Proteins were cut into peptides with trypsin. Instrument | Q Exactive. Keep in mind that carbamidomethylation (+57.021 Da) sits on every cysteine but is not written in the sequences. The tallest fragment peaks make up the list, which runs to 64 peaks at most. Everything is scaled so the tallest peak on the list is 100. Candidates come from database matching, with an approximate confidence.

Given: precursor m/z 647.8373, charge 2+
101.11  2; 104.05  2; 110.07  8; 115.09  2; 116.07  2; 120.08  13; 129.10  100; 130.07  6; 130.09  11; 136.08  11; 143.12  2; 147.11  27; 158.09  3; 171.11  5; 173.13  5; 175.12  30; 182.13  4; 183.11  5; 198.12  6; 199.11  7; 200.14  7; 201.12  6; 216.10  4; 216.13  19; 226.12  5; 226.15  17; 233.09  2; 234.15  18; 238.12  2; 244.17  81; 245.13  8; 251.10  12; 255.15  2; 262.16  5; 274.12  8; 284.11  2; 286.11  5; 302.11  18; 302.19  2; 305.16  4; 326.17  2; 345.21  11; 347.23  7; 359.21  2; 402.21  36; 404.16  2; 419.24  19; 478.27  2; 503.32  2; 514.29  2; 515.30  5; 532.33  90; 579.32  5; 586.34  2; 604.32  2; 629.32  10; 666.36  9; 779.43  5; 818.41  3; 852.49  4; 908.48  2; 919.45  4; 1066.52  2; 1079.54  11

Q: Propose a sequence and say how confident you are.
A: SKGNELSTMLSK
How sure: very high

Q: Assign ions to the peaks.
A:
129.10 → y1-18
147.11 → y1
216.13 → b2
234.15 → y2
1079.54 → y10
130.09 → y1-17
629.32 → b6
666.36 → y6
199.11 → b2-17
347.23 → y3
198.12 → b2-18
579.32 → y5
779.43 → y7
101.11 → imm K
104.05 → imm M
255.15 → b3-18
478.27 → y4
908.48 → y8
604.32 → y11(2+)

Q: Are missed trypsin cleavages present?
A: Yes; the enzyme missed 1, after K2.